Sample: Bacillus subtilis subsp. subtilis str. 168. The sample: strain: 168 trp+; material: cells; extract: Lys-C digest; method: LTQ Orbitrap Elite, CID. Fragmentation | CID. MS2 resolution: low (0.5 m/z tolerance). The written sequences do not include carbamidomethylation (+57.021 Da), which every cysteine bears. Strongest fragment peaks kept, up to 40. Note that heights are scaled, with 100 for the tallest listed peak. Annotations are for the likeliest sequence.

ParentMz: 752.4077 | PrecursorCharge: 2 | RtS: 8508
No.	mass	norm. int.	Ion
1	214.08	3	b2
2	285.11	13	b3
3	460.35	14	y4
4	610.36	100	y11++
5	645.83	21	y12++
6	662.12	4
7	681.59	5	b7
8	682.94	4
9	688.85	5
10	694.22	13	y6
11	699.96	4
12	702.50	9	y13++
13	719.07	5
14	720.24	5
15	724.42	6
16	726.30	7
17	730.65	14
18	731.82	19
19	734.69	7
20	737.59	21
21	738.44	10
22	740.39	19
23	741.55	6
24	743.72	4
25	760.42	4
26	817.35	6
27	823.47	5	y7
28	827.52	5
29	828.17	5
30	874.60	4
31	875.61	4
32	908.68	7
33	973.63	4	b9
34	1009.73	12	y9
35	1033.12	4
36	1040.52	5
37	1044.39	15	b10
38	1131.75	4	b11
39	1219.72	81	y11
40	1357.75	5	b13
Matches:
1) (+43.01)-GLAPLGEEYASILK | probable
Modified residues: carbamylation on the N-terminus
Chemical formula: C68H110N16O22
Matched intensity: 62%
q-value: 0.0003
Protein: Oligopeptidase PepF (pepF, O31605)
Position in protein: 395-408
Order not fixed by the main ion series: P4-L5, G6-E7